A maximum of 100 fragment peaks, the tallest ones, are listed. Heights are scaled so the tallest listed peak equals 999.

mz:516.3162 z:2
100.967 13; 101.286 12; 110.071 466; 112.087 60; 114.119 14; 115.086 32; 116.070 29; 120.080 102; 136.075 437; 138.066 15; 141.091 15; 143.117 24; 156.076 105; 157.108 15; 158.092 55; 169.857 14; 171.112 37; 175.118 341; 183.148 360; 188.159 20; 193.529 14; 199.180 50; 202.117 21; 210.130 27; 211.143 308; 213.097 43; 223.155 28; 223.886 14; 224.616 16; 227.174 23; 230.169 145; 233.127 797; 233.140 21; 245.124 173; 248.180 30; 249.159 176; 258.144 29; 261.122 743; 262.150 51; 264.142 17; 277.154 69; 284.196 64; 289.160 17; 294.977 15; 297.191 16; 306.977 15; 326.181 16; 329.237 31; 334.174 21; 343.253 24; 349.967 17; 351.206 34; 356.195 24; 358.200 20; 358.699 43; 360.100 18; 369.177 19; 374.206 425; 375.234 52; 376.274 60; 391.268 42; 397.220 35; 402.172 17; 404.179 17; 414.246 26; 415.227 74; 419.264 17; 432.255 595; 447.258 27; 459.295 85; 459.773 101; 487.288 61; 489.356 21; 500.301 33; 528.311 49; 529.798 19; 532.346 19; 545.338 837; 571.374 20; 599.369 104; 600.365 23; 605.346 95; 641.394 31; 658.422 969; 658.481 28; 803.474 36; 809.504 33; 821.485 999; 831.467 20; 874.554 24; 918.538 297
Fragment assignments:
175.118	y1 +R
262.150	y2 +S
375.234	y3 +L
432.255	y4 +G
545.338	y5 +I
658.422	y6 +L
821.485	y7 +Y
918.538	y8 +P
459.773	y8(2+)
211.143	b2 +LP
374.206	b3 +Y
487.288	b4 +L
157.108	y1-18
158.092	y1-17
245.124	y2-17
414.246	y4-18
415.227	y4-17
528.311	y5-17
641.394	y6-17
803.474	y7-18
356.195	b3-18
183.148	a2
459.295	a4
143.117	internal IG-28
171.112	internal IG
199.180	internal LI-28
227.174	internal LI
233.127	internal PY-28
249.159	internal YL-28
258.144	internal GLS
261.122	internal PY
277.154	internal YL
284.196	internal LIG
447.258	internal YLIG
112.087	imm. R-17
136.075	imm. Y
Peptide matches:
* LPYLIGLSR (confidence 0.99)
Molecular formula: C49H82N12O12
Theoretical neutral mass: 1030.6175 Da
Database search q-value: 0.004
Protein: Uncharacterized protein (NEMVEDRAFT_v1g175175, A7SWZ6)
Species: Nematostella vectensis
Precursor neutral mass: 1030.618 Da
Order taken from the database: none

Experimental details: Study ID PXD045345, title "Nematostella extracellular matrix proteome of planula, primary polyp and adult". The analysed material came from Nematostella vectensis. Sample conditions: material: decellularized mesoglea (extracellular matrix). enzyme=trypsin. The experiment used Q Exactive as its mass spectrometer.